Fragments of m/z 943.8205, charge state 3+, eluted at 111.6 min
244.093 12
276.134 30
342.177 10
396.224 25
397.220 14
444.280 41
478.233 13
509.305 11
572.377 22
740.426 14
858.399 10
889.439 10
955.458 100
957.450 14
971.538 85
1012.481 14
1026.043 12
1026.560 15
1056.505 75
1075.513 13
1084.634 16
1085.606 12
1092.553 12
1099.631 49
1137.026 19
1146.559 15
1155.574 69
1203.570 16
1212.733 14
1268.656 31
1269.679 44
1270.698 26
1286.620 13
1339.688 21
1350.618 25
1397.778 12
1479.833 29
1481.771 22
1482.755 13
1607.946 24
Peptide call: KFQAGELDWAGM[+15.9949]PLGQLPTESLPSLK, high
Chemical formula: C128H201N31O39S; Theoretical neutral mass: 2828.4419 Da; Mass error: -0.8 ppm; Share of listed intensity explained: 34%; Organism: Bacillus atrophaeus; Neutral mass: 2828.440 Da; Order taken from the database: K1-D8, P13-Q16, P18-L22, P23-K26
Peak labels: 444.280 = y4 | 971.538 = y9 | 1084.634 = y10 | 1479.833 = y14 | 740.426 = y14^2 | 889.439 = b8 | 1075.513 = b9 | 1146.559 = b10 | 1203.570 = b11 | 1350.618 = b12 | 1268.656 = y24-18^2 | 1286.620 = b12-64 | 396.224 = int PLGQ | 509.305 = int PLGQL

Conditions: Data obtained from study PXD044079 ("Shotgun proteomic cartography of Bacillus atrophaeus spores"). The sample is from Bacillus atrophaeus ATCC 9372. Experimental condition: strain: ATCC 9372; material: spores; extract: SDS-PAGE single band, trypsin digest. Digestion enzyme: trypsin. The instrument used was Q Exactive HF.